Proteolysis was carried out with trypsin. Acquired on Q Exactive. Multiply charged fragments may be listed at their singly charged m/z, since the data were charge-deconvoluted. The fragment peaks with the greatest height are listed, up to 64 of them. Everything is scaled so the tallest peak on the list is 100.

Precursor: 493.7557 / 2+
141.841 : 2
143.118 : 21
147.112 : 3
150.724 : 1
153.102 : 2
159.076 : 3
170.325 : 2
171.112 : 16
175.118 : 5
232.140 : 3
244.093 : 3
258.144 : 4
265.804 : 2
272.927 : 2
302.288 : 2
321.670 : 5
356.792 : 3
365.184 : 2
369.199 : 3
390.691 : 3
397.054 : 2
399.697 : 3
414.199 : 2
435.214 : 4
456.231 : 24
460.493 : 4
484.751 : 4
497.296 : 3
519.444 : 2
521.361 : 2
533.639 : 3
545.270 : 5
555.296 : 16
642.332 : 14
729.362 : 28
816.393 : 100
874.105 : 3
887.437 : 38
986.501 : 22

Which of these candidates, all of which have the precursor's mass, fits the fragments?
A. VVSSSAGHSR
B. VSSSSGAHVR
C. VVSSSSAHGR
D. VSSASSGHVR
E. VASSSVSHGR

The answer is E. Matched ions (b and y): 3 for A, 2 for B, 4 for C, 5 for D and 13 for E.

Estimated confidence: 99%
Labelled peaks: 143.118 (a2), 153.102 (b2-H2O), 159.076 (internal-AS), 171.112 (b2), 175.118 (y1), 232.140 (y2), 258.144 (b3), 321.670 (y6^2), 365.184 (y7^2), 369.199 (y3), 399.697 (y8-H2O^2), 414.199 (b5-H2O), 435.214 (y9-H2O^2), 456.231 (y4), 484.751 (p-H2O^2), 555.296 (y5), 642.332 (y6), 729.362 (y7), 816.393 (y8), 887.437 (y9), 986.501 (p)